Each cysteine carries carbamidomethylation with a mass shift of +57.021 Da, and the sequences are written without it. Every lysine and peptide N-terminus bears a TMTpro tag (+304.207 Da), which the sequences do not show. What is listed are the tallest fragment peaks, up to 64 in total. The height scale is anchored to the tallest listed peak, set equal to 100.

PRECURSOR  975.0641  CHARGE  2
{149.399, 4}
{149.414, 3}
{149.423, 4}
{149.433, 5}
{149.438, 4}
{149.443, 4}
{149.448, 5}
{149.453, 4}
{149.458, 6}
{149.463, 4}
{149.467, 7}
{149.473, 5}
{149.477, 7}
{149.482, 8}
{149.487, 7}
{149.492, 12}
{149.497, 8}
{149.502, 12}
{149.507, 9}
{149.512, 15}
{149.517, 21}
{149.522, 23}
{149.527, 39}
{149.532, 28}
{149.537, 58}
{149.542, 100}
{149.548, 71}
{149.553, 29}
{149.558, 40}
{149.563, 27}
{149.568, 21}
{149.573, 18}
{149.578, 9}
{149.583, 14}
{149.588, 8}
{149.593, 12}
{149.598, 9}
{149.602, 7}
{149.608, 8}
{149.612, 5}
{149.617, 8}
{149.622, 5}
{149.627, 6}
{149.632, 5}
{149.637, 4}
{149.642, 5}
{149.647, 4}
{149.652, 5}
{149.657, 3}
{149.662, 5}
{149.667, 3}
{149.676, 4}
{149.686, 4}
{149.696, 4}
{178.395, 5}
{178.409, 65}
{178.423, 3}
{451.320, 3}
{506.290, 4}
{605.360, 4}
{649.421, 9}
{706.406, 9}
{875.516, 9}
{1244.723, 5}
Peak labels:
451.320	y1 +K
649.421	y3 +PT
875.516	y5 +PE
506.290	b2 +NS
605.360	b3 +V
706.406	b4 +T
Sequences that fit:
1) NSVTPLASPEPTK [0.90]
Modifications: only the fixed ones
Molecular formula: C74[13C]14H147N17[15N]4O27
Monoisotopic mass: 1948.1126 Da
Precursor error: +0.5 ppm
Cleavages seen: 6 of 12
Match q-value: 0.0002
Protein match: 6-phosphofructo-2-kinase/fructose-2,6-bisphosphatase 3 (PFKFB3, Q16875)
Location: 460-472
Taxon: Homo sapiens
Precursor neutral mass: 1948.114 Da
Order taken from the database: N1-S2, P5-S8, P9-E10, P11-T12

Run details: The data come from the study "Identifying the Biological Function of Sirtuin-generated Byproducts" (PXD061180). The analysed material came from Homo sapiens. Conditions of this sample: strain: HCT116; material: cell lysate; extract: soluble fraction after 48-58 °C heat gradient; multiplexed treatments: water control, O-acetyl-ADP-ribose, ADP-ribose, nicotinamide, NAD, AMP (1 mM each). The peptides result from digestion with trypsin. Setup: Orbitrap Fusion Lumos, HCD.